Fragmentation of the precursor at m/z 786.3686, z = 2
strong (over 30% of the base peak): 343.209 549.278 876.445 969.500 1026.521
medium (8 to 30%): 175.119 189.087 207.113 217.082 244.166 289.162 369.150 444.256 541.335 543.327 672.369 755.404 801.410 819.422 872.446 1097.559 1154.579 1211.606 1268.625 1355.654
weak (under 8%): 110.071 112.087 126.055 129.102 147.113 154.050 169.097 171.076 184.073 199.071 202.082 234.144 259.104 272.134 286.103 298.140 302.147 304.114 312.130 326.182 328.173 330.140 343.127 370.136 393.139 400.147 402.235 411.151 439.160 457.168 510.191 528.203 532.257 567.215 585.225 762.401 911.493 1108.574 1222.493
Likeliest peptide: SESGGGAGPAEEVTPAR (prob. 0.99)
Mass error: +0.2 ppm | Bond coverage: 14 of 16 | Taxon: Spodoptera frugiperda | Neutral mass: 1570.723 Da
Ion assignments: 1026.521 [y10], 969.500 [y9], 343.209 [y3], 549.278 [y11^2], 444.256 [y4], 217.082 [b2], 175.119 [y1], 672.369 [y6], 1097.559 [y11], 801.410 [y7], 1154.579 [y12], 189.087 [a2], 543.327 [y5], 1355.654 [y15], 1211.606 [y13], 1268.625 [y14], 872.446 [y8], 457.168 [b6-H2O], 259.104 [SGGG internal], 528.203 [b7-H2O], 286.103 [b3-H2O], 326.182 [y3-NH3], 298.140 [PAE internal], 169.097 [PA internal], 585.225 [b8-H2O], 202.082 [SGG internal], 199.071 [b2-H2O], 184.073 [SGG-H2O internal], 343.127 [b4-H2O], 304.114 [b3], 112.087 [immonium R-NH3], 400.147 [b5-H2O]

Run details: The study's record names Spodoptera frugiperda and Trichoplusia ni. The sample: strain: Sf21; material: cells; extract: tryptic peptides, high pH reversed-phase prefractionated; method: MaxQuant Andromeda peak list, HCD FTMS. The sample was digested using trypsin. Fragments with a clear isotope pattern were recalculated as singly charged ions.